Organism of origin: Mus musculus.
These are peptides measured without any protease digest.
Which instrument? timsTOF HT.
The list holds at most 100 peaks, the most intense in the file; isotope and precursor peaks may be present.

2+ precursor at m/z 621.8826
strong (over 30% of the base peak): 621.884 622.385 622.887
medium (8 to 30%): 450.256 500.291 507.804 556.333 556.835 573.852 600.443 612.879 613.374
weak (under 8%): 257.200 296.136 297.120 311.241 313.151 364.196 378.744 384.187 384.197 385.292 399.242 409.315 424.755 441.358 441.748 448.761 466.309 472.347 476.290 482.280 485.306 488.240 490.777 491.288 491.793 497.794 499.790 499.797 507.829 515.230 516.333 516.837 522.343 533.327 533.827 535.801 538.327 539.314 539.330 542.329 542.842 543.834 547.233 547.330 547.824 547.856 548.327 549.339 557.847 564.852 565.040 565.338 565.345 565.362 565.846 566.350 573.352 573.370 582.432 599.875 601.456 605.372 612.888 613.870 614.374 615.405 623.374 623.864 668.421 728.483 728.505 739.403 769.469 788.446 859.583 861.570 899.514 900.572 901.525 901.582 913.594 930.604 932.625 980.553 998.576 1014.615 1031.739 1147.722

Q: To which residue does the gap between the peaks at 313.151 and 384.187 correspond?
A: Spacing 71.036 -> alanine (A), residue mass 71.037.

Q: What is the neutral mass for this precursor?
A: The neutral mass is 1241.751 Da, from (m/z − 1.00728) × 2.

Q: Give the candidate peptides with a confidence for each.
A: {"PNTAMKKKVLL": 0.99}

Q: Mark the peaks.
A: 621.884 prec²⁺; 622.385 prec²⁺ isotope; 622.887 prec²⁺ 2nd isotope; 556.835 b10²⁺ isotope; 556.333 b10²⁺; 613.374 prec-NH3²⁺; 612.879 prec-H2O²⁺; 600.443 y5; 450.256 b8²⁺; 491.288 b9-NH3²⁺; 472.347 y4; 499.797 b9²⁺; 613.870 prec-NH3²⁺ isotope; 516.333 y9²⁺; 573.352 y10²⁺; 899.514 b8; 564.852 y10-NH3²⁺; 930.604 y8; 516.837 y9²⁺ isotope; 441.748 b8-NH3²⁺; 859.583 y7; 913.594 y8-NH3; 491.793 b9-NH3²⁺ isotope; 515.230 b5; 614.374 prec-NH3²⁺ 2nd isotope; 1014.615 y9-NH3; 548.327 b10-NH3²⁺ isotope; 384.187 b4; 547.330 b10-H2O²⁺; 998.576 b9; 547.824 b10-NH3²⁺; 313.151 b3; 980.553 b9-H2O; 385.292 int. KKK; 507.829 y9-NH3²⁺

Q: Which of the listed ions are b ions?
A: b3, b4, b5, b8, b9 and b10.

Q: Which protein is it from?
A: Ras-related GTP-binding protein A (Rraga, Q80X95), residues 2 to 12.

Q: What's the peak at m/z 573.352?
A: m/z 573.352 corresponds to y10²⁺, i.e. the last 10 residues (NTAMKKKVLL), charge 2+.